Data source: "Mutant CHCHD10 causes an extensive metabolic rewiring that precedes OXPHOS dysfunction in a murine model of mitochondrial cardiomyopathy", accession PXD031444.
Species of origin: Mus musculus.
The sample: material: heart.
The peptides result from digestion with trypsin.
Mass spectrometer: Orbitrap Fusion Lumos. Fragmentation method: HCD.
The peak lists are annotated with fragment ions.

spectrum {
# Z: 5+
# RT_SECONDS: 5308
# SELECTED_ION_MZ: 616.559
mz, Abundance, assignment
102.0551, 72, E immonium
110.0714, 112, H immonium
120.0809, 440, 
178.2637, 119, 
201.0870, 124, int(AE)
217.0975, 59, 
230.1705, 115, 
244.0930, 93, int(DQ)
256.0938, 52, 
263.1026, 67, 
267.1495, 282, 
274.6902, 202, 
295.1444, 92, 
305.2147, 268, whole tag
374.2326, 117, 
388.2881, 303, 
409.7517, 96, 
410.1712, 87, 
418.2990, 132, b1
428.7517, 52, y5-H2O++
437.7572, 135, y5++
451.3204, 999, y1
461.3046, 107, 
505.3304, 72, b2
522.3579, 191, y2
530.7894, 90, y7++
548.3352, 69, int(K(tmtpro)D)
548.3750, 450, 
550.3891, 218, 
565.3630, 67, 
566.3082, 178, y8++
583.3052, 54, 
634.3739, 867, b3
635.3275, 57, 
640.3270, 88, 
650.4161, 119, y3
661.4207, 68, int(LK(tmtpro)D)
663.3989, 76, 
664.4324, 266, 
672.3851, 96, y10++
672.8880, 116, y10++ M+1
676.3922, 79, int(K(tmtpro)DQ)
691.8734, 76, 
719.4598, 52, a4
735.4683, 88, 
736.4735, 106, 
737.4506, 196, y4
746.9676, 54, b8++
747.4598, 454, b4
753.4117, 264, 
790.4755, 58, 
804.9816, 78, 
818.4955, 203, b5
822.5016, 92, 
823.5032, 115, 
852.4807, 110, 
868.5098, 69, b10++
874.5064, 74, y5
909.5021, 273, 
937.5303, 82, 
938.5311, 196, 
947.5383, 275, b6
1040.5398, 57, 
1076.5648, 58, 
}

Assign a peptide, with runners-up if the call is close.
(tmtpro)-LSEIAELK(tmtpro)DQLVAGEHSQAK(tmtpro)
Chance of being right: 0.99
Likely also present: (tmtpro)-YDGLVGMFDPK(tmtpro) [z=3] - y2 548.38, b2 583.31, b3 640.33, y3 663.40, b4 753.41, b5 852.48, b6 909.50, b7 1040.54